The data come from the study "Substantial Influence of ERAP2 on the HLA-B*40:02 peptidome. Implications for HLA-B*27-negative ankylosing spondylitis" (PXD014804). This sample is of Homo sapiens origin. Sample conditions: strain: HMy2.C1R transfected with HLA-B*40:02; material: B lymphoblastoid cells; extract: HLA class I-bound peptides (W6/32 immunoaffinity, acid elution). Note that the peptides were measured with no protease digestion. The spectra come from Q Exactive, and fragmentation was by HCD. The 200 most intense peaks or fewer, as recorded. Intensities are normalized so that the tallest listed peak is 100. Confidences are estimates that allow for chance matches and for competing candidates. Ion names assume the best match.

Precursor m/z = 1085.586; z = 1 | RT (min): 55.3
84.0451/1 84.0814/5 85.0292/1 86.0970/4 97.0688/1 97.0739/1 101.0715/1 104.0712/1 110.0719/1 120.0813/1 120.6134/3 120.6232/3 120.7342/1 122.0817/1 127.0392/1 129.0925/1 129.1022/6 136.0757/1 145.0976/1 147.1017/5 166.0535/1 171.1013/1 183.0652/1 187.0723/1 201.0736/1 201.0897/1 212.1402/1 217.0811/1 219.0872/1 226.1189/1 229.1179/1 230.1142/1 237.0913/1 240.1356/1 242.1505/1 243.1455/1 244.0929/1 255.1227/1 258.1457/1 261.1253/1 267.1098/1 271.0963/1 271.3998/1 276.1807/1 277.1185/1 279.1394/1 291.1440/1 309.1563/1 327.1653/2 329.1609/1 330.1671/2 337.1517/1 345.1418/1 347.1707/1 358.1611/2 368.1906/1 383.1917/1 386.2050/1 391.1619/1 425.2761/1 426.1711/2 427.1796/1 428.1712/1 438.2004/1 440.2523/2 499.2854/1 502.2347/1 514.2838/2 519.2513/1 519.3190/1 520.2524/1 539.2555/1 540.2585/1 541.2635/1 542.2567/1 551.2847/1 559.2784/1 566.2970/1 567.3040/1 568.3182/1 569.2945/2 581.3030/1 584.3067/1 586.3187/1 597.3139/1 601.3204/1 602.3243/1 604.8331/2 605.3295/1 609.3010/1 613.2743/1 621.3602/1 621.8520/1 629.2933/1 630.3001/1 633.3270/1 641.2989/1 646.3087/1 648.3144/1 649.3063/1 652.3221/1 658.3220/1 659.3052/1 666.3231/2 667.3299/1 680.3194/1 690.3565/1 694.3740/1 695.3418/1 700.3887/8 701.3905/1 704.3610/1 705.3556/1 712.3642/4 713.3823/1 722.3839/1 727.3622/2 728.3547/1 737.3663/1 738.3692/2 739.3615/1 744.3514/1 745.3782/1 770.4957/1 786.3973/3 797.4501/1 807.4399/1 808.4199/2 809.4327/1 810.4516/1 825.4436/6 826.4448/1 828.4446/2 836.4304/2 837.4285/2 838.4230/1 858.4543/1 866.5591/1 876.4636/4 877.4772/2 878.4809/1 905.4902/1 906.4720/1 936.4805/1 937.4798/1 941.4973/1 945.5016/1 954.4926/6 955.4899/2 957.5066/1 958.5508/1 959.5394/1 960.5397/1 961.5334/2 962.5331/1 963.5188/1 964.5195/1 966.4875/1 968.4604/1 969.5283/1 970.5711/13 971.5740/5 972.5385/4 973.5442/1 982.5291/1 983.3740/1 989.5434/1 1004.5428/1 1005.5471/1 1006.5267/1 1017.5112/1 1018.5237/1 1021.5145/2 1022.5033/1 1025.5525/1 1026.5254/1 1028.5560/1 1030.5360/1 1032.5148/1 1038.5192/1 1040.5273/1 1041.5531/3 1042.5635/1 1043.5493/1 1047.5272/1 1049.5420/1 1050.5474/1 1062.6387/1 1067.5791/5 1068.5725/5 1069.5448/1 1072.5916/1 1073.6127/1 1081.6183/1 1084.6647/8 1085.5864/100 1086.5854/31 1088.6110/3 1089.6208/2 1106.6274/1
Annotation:
1085.5864	precursor
1086.5854	precursor iso1
700.3887	y(6)
825.4436	b(7)
954.4926	b(8)
1067.5791	precursor-H2O
84.0814	Imm-K-NH3
86.0970	Imm-L/I
712.3642	b(6)
569.2945	PTQLE internal
828.4446	y(7)
808.4199	b(7)-NH3
327.1653	QPT internal
955.4899	b(8) iso1
440.2523	PTQL internal
584.3067	b(5)
826.4448	b(7) iso1
386.2050	b(3)
695.3418	b(6)-NH3
309.1563	QPT-H2O internal
701.3905	y(6) iso1
936.4805	b(8)-H2O
937.4798	b(8)-H2O iso1
101.0715	Imm-Q
258.1457	b(2)
797.4501	a(7)
807.4399	b(7)-H2O
566.2970	b(5)-H2O
84.0451	Imm-E-H2O
567.3040	b(5)-H2O iso1
Call: KEQPTQLEL (0.99)
Molecular formula: C47H80N12O17
Calculated monoisotopic mass: 1084.5764 Da
Share of listed intensity explained: 52%
Source protein: Interleukin-12 receptor subunit beta-1 (IL12RB1, P42701)
Residues the ladder does not order: K1-E2, P4-T5